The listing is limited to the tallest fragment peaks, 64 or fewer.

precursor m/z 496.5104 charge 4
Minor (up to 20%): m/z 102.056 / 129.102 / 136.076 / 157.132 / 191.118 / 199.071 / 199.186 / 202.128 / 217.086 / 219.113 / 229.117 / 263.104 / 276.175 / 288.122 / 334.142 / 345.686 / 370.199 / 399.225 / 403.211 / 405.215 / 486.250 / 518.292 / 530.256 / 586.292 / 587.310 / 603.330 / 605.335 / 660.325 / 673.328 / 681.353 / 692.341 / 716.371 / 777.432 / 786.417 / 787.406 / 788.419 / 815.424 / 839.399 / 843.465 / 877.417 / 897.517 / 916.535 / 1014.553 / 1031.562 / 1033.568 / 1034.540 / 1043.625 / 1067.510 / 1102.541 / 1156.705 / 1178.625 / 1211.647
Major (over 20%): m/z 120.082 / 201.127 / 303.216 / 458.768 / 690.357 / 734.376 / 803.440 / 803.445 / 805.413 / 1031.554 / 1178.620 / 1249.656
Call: FKEISEAFDILSNADKR
Match probability: 99%
PTMs: none
Formula: C88H139N23O29
Theoretical neutral mass: 1982.0109 Da
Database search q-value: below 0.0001
Precursor neutral mass: 1982.012 Da
Stretches of unproven order: F1-K2, N13-D15, K16-R17
Assignments: 303.216 = y2, 603.330 = y5, 690.357 = y6, 345.686 = y6²⁺, 803.440 = y7, 916.535 = y8, 458.768 = y8²⁺, 1031.554 = y9, 1178.620 = y10, 1249.656 = y11, 276.175 = b2, 405.215 = b3, 518.292 = b4, 605.335 = b5, 734.376 = b6, 805.413 = b7, 403.211 = b7²⁺, 1067.510 = b9, 586.292 = y5-NH3, 673.328 = y6-NH3, 786.417 = y7-NH3, 681.353 = y12-NH3²⁺, 716.371 = b6-H2O, 787.406 = b7-H2O, 191.118 = internal-AF-CO, 219.113 = internal-AF, 263.104 = internal-FD, 288.122 = internal-SEA, 334.142 = internal-AFD, 102.056 = imm. E, 120.082 = imm. F

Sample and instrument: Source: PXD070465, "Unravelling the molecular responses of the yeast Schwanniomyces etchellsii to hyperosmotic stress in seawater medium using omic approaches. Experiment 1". Recorded for this sample: organism: Schwanniomyces etchellsii; strain: CECT 11406; material: yeast cells. Enzyme used for proteolysis: trypsin. Instrument used: TripleTOF 6600+.